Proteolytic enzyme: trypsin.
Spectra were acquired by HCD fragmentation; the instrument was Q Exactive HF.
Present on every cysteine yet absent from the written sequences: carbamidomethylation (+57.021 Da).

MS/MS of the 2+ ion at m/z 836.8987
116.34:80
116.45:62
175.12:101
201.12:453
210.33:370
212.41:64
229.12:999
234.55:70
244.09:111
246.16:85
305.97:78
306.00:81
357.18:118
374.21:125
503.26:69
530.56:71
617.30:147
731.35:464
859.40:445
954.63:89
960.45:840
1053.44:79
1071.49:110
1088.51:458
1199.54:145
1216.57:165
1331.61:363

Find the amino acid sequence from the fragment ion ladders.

Precursor at m/z 836.8987 and 2+, hence neutral mass 1671.783 Da.

y ions read from the C-terminal end; the starting point is water plus a proton (19.018):
y1 175.12: +156.10 = R
y2 246.16: +71.04 = A
y3 374.21: +128.05 = Q
y4 503.26: +129.05 = E
y5 617.30: +114.04 = N
y6 731.35: +114.05 = N
y7 859.40: +128.05 = Q
y8 960.45: +101.05 = T
y9 1088.51: +128.06 = Q
y10 1216.57: +128.06 = Q
y11 1331.61: +115.04 = D
How far from the last y ion to MH+? 341.18 = a stretch of undetermined residues

Partial sequence: (341.18 Da)DQQTQNNEQAR.

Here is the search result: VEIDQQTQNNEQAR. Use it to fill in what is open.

341.18 = VEI (calculated 341.195)
Total: 1671.781 Da calculated, 1671.783 Da from the precursor.

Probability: 0.99
Marked peaks: 175.12 is y1 | 246.16 is y2 | 374.21 is y3 | 503.26 is y4 | 617.30 is y5 | 731.35 is y6 | 859.40 is y7 | 960.45 is y8 | 1088.51 is y9 | 1216.57 is y10 | 1331.61 is y11 | 229.12 is b2 | 1071.49 is y9-NH3 | 1199.54 is y10-NH3 | 201.12 is a2 | 244.09 is DQ internal | 357.18 is IDQ internal